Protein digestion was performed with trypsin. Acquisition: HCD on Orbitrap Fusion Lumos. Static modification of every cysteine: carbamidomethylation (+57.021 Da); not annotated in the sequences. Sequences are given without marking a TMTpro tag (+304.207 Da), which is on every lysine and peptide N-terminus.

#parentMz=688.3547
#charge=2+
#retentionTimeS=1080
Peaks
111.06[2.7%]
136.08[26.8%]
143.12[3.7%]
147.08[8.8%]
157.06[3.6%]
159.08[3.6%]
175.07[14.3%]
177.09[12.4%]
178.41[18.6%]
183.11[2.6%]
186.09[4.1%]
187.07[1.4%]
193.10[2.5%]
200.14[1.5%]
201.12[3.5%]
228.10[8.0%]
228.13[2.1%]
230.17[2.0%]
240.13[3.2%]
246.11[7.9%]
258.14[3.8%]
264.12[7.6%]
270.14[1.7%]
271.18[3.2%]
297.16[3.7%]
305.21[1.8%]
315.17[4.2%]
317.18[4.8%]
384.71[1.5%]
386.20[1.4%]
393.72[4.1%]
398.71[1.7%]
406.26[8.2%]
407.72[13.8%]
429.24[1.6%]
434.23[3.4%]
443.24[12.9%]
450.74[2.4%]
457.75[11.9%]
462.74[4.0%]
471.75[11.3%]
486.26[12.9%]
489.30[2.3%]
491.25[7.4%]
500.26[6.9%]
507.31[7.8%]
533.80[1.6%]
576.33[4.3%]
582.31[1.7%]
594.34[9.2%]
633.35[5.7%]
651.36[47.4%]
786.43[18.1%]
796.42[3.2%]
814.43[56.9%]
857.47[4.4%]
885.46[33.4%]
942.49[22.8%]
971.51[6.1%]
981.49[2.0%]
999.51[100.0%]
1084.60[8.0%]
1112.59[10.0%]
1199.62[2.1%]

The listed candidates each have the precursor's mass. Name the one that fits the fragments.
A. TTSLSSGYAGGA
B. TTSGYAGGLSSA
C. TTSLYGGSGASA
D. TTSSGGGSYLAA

Option B: TTSGYAGGLSSA. How many b and y ions match? 4 for A, 12 for B, 5 for C and 3 for D.

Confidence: secure
Explained peaks: 136.08 = Imm-Y | 147.08 = int. SS-CO | 157.06 = int. SS-H2O | 159.08 = y2-H2O+ | 175.07 = int. SS | 177.09 = y2+ | 183.11 = int. LS-H2O | 186.09 = int. AGG | 201.12 = int. LS | 228.13 = int. GGL | 240.13 = int. GLS-H2O | 246.11 = y3-H2O+ | 258.14 = int. GLS | 264.12 = y3+ | 305.21 = intact tag | 315.17 = int. GGLS | 406.26 = b1+ | 489.30 = b2-H2O+ | 507.31 = b2+ | 576.33 = b3-H2O+ | 594.34 = b3+ | 633.35 = b4-H2O+ | 651.36 = b4+ | 786.43 = a5+ | 796.42 = b5-H2O+ | 814.43 = b5+ | 857.47 = a6+ | 885.46 = b6+ | 942.49 = b7+ | 971.51 = a8+ | 981.49 = b8-H2O+ | 999.51 = b8+ | 1084.60 = a9+ | 1112.59 = b9+ | 1199.62 = b10+